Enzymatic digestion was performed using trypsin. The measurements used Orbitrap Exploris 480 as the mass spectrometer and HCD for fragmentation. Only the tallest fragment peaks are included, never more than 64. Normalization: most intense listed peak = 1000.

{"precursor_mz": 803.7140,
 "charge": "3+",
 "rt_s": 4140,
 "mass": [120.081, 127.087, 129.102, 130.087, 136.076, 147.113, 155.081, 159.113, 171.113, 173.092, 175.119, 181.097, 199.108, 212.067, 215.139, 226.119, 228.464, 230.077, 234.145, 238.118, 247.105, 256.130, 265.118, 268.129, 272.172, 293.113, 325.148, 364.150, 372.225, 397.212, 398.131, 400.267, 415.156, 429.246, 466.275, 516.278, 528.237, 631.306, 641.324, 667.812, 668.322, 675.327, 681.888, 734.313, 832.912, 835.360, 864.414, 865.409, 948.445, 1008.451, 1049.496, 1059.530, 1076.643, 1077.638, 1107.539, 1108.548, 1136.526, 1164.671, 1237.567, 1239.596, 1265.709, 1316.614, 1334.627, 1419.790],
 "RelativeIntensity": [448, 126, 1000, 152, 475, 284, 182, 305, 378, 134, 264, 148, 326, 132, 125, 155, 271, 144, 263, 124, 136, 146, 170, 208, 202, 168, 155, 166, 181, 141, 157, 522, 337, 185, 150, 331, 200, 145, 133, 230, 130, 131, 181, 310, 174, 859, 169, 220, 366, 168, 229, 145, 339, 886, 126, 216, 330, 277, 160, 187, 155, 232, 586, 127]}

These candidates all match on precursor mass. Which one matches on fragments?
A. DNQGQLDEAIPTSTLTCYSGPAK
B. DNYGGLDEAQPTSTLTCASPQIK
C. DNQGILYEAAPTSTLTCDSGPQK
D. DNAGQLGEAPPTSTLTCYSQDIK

Choose C, DNQGILYEAAPTSTLTCDSGPQK. For the b and y ions, the match counts are 4 for A, 2 for B, 17 for C and 2 for D.

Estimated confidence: 99%
Peak assignments:
y1 +K 147.113
y3 +PQ 372.225
y4 +G 429.246
y5 +S 516.278
y6 +D 631.306
y7 +C 734.313
y8 +T 835.360
y9 +L 948.445
y10 +T 1049.496
y11 +S 1136.526
y12 +T 1237.567
y13 +P 1334.627
y13^2 667.812
b2 +DN 230.077
b4 +QG 415.156
b5 +I 528.237
b6 +L 641.324
y1-18 129.102
y1-17 130.087
y13-18 1316.614
b2-18 212.067
b4-17 398.131
internal YEA 364.150
immonium Y 136.076